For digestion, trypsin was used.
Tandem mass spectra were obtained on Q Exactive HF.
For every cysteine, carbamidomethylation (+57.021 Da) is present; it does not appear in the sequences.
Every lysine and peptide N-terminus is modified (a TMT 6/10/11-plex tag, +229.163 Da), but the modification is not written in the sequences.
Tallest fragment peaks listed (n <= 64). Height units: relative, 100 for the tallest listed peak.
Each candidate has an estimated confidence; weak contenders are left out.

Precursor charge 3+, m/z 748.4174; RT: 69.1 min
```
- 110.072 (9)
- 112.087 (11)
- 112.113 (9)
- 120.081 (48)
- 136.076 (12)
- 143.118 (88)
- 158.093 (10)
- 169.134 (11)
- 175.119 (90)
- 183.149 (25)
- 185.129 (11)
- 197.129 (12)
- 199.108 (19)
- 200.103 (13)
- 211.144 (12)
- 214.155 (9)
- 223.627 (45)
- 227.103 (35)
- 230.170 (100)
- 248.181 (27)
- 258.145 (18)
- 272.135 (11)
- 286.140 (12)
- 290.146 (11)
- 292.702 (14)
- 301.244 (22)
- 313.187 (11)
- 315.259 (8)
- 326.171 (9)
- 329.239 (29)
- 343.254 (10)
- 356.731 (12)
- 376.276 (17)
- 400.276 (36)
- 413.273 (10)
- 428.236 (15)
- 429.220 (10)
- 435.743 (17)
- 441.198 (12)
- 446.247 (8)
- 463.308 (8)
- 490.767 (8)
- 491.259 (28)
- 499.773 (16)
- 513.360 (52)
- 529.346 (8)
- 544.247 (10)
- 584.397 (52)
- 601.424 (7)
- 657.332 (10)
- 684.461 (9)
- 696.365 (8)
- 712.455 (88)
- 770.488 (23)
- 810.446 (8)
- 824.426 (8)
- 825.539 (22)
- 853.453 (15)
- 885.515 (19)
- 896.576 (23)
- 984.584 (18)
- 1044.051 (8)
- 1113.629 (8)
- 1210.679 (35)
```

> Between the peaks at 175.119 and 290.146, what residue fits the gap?
They sit 115.027 apart, and that matches aspartate (D) (residue mass 115.027).

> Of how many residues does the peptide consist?
18 amino acid residues.

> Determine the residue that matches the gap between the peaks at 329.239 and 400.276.
The spacing of 71.037 matches alanine (A), whose residue mass is 71.037.

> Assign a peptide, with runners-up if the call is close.
VALAQLAFSDQPVIDRDR (99%)

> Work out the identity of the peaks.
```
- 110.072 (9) n/a
- 112.087 (11) R-17 immonium
- 112.113 (9) n/a
- 120.081 (48) F immonium
- 136.076 (12) n/a
- 143.118 (88) n/a
- 158.093 (10) y_1-17
- 169.134 (11) internal-PV-28
- 175.119 (90) y_1
- 183.149 (25) n/a
- 185.129 (11) internal-AL
- 197.129 (12) internal-PV
- 199.108 (19) n/a
- 200.103 (13) internal-AQ
- 211.144 (12) n/a
- 214.155 (9) n/a
- 223.627 (45) y_3^2
- 227.103 (35) n/a
- 230.170 (100) intact tag
- 248.181 (27) n/a
- 258.145 (18) n/a
- 272.135 (11) y_2-18
- 286.140 (12) n/a
- 290.146 (11) y_2
- 292.702 (14) n/a
- 301.244 (22) a_1
- 313.187 (11) internal-LAQ
- 315.259 (8) n/a
- 326.171 (9) n/a
- 329.239 (29) b_1
- 343.254 (10) n/a
- 356.731 (12) n/a
- 376.276 (17) n/a
- 400.276 (36) b_2
- 413.273 (10) n/a
- 428.236 (15) y_3-18
- 429.220 (10) y_3-17
- 435.743 (17) y_7^2
- 441.198 (12) n/a
- 446.247 (8) y_3
- 463.308 (8) n/a
- 490.767 (8) y_8-18^2
- 491.259 (28) y_8-17^2
- 499.773 (16) y_8^2
- 513.360 (52) b_3
- 529.346 (8) n/a
- 544.247 (10) y_4-17
- 584.397 (52) b_4
- 601.424 (7) n/a
- 657.332 (10) y_5-17
- 684.461 (9) a_5
- 696.365 (8) internal-PVIDRD
- 712.455 (88) b_5
- 770.488 (23) n/a
- 810.446 (8) n/a
- 824.426 (8) n/a
- 825.539 (22) b_6
- 853.453 (15) y_7-17
- 885.515 (19) n/a
- 896.576 (23) b_7
- 984.584 (18) n/a
- 1044.051 (8) n/a
- 1113.629 (8) n/a
- 1210.679 (35) n/a
```

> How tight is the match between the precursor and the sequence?
The m/z should be 748.4164 in theory, so the error is +1.4 ppm.